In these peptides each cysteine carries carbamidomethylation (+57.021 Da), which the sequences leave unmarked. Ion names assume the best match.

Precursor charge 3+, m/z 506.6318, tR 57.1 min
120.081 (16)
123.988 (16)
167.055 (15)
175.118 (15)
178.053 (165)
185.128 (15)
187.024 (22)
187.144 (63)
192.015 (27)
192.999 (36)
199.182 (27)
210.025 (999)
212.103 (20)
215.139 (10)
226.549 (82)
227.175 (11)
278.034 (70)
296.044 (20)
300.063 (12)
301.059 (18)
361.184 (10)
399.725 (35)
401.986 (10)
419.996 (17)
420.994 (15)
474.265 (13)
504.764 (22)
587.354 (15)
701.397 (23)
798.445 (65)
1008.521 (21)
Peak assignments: 175.12 = y_1, 199.18 = a_2, 227.18 = b_2, 504.76 = y_10(2+), 1008.52 = y_10
Suggested sequence: LILAVPASLSHGPSR
Match confidence: 60%
Likely also present: TIPNLLADR/2 at m/z 506.79, with 215.14 = b_2, 361.18 = y_3, 474.27 = y_4, 587.35 = y_5, 701.40 = y_6, 798.45 = y_7

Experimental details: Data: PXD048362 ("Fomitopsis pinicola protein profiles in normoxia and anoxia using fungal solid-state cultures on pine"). Sample species: Fomitopsis pinicola. Protein digestion was performed with trypsin. MS used: Orbitrap Exploris 480.